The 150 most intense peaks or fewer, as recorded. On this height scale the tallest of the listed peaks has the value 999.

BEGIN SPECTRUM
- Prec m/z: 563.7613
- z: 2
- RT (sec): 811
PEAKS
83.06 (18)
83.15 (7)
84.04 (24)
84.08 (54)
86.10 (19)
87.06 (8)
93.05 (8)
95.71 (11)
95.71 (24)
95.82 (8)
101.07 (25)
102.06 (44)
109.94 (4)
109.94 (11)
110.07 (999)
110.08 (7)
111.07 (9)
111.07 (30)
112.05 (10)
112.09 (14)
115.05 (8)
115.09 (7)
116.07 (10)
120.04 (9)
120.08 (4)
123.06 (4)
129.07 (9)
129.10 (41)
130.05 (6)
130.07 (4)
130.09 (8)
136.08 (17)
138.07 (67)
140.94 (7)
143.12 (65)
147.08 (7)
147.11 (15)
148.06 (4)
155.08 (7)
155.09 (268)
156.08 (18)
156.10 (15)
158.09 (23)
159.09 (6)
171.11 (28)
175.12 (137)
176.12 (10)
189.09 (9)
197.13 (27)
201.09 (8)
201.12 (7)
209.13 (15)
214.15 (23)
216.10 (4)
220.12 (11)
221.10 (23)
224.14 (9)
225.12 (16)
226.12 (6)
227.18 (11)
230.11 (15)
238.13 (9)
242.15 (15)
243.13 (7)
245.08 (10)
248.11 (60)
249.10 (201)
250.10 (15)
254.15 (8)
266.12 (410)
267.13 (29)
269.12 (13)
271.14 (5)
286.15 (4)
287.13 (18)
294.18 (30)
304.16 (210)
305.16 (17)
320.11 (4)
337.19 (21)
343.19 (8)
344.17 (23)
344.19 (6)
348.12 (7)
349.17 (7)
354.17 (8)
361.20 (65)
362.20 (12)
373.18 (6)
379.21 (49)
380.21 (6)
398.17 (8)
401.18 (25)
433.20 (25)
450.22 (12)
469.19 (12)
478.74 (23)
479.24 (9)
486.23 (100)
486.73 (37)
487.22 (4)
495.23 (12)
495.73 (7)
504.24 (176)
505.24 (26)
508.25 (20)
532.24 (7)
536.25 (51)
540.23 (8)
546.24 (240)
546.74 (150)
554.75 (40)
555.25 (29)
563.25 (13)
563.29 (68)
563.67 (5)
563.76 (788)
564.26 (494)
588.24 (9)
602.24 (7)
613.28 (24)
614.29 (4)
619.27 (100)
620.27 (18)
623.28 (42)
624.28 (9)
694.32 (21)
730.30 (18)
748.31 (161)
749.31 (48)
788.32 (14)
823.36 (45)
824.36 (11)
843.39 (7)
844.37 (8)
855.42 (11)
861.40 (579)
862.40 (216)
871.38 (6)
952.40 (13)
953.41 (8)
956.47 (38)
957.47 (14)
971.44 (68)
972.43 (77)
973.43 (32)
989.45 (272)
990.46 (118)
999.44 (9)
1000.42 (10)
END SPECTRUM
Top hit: HQLEDAEER
Probability: 99%
Modified residues: none
Molecular formula: C45H71N15O19
Calculated mass: 1125.5051 Da
Precursor error: +2.6 ppm
Share of listed intensity explained: 75%
Cleavages seen: 8 of 8
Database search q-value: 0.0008
Precursor neutral mass: 1125.508 Da
Order taken from the database: none
Peak assignments: 110.07 (imm. H), 563.76 (p(2+)), 861.40 (y7), 564.26 (p(2+) isotope), 266.12 (b2), 989.45 (y8), 862.40 (y7 isotope), 304.16 (y2), 249.10 (b2-NH3), 504.24 (y4), 748.31 (y6), 175.12 (y1), 990.46 (y8 isotope), 619.27 (y5), 972.43 (y8-NH3), 971.44 (y8-H2O), 361.20 (b3-H2O), 248.11 (b2-H2O), 379.21 (b3), 749.31 (y6 isotope), 823.36 (b7), 102.06 (imm. E), 623.28 (b5), 554.75 (p-H2O(2+)), 973.43 (y8-NH3 isotope), 111.07 (imm. H isotope), 555.25 (p-H2O(2+) isotope), 267.13 (b2 isotope), 505.24 (y4 isotope), 101.07 (imm. Q), 433.20 (y3), 84.04 (imm. E-H2O), 158.09 (y1-NH3), 214.15 (internal QL-CO), 694.32 (b6), 508.25 (b4), 86.10 (imm. L/I), 287.13 (y2-NH3), 620.27 (y5 isotope), 730.30 (y6-H2O), 305.16 (y2 isotope), 225.12 (internal LE-H2O), 250.10 (b2-NH3 isotope), 242.15 (internal QL), 112.09 (imm. R-NH3), 952.40 (b8), 362.20 (b3-H2O isotope), 495.23 (y8(2+)), 824.36 (b7 isotope), 176.12 (y1 isotope), 245.08 (internal ED), 624.28 (b5 isotope), 238.13 (a2), 201.09 (internal AE), 953.41 (b8 isotope), 844.37 (y7-NH3), 602.24 (y5-NH3), 495.73 (y8(2+) isotope), 843.39 (y7-H2O), 243.13 (internal LE), 380.21 (b3 isotope), 286.15 (y2-H2O), 487.22 (y4-NH3)

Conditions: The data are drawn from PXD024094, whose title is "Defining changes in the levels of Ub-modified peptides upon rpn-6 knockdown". Sample organism: Caenorhabditis elegans. Sample conditions: material: whole worms; genotype: wild type; time: day 5 of adulthood; extract: diGly (K-ε-GG) peptide enrichment; treatment: vector RNAi (control). Enzyme: trypsin. Tandem mass spectra were obtained on Q Exactive HF by means of HCD fragmentation.